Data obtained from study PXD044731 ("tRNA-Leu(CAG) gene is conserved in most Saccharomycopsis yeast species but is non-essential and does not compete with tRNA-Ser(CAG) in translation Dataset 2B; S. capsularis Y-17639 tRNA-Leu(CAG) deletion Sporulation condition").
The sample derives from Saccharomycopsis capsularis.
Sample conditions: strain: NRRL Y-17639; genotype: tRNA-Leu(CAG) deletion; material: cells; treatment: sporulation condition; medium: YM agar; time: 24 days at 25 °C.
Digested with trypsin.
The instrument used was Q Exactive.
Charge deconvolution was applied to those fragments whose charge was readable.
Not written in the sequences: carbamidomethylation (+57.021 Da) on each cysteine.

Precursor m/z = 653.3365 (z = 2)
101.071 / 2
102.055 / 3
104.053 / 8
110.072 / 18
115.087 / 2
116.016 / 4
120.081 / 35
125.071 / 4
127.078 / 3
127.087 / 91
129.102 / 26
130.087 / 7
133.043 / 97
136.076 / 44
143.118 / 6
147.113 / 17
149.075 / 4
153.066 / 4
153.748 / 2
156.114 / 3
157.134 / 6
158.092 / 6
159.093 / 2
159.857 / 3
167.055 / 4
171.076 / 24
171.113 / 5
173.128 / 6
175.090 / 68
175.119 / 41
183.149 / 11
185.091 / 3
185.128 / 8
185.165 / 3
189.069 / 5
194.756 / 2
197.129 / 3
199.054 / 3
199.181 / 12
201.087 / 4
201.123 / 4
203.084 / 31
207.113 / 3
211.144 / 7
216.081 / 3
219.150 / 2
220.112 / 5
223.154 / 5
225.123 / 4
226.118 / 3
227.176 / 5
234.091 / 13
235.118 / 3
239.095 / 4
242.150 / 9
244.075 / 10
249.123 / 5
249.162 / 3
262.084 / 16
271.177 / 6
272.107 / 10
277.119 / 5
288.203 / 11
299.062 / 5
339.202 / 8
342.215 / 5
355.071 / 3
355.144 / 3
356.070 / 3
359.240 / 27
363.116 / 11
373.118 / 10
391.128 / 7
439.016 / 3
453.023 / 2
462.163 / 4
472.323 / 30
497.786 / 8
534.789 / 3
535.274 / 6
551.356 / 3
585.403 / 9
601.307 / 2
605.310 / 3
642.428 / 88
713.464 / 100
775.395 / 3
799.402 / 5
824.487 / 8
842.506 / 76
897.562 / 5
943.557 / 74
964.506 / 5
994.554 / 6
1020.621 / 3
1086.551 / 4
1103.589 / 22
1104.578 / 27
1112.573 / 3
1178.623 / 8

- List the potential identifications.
  AMCTEAGLLALR (99%)

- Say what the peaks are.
  713.46 y7
133.04 imm. C(cam)
642.43 y6
842.51 y8
943.56 y9
175.09 a2
175.12 y1
203.08 b2
472.32 y4
359.24 y3
1103.59 y10
262.08 internal CT
234.09 internal CT-CO
199.18 internal LL-CO
363.12 b3
288.20 y2
244.08 internal CT-H2O
373.12 internal CTE-H2O
242.15 internal AGL
585.40 y5
104.05 imm. M
185.13 internal LA
391.13 internal CTE
271.18 y2-NH3
157.13 internal LA-CO
143.12 internal GL-CO
158.09 y1-NH3
342.22 y3-NH3
227.18 internal LL
171.11 internal GL
201.09 internal EA
462.16 internal CTEA
1086.55 y10-NH3
102.06 imm. E

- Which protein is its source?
  26S proteasome regulatory subunit 4 homolog (DASC09_026960, A0AAV5QLB6, Saccharomycopsis crataegensis), residues 396 to 407.